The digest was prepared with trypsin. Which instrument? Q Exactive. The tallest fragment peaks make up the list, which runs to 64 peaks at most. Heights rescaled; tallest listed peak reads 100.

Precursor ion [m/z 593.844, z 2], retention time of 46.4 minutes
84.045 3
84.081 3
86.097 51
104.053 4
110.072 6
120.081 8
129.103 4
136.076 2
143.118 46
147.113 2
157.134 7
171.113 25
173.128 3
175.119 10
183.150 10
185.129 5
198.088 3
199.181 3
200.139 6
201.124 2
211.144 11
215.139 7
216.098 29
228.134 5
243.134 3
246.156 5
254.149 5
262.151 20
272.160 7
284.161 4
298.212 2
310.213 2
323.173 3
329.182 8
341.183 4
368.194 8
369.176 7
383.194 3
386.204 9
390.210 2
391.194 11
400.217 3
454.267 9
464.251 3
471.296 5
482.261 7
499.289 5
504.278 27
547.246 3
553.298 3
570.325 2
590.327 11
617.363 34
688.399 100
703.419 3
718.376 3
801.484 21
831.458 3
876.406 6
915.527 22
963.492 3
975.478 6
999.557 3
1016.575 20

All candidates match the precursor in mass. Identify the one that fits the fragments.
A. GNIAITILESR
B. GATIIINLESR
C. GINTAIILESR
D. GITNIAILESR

D; GITNIAILESR.

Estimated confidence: 0.99
Fragment matches: imm E-H2O = 84.045 | imm L/I = 86.097 | a2 = 143.118 | b2 = 171.113 | y1 = 175.119 | int. TN-H2O = 198.088 | int. NI-CO = 200.139 | int. IT = 215.139 | int. TN = 216.098 | int. NI = 228.134 | int. LE = 243.134 | b3-H2O = 254.149 | y2 = 262.151 | b3 = 272.160 | int. ITN = 329.182 | b4-H2O = 368.194 | b4-NH3 = 369.176 | b4 = 386.204 | y3 = 391.194 | int. TNIA = 400.217 | a5 = 471.296 | b5-NH3 = 482.261 | b5 = 499.289 | y4 = 504.278 | b6-NH3 = 553.298 | b6 = 570.325 | y5 = 617.363 | y6 = 688.399 | y7 = 801.484 | y8 = 915.527 | y9-NH3 = 999.557 | y9 = 1016.575
Apparently also in the isolation window: AIILDHDANIISISQR (3+, m/z 593.66): b2 = 185.129 | b3 = 298.212 | y3 = 390.210 | y5 = 590.327 | y6 = 703.419 | b9 = 963.492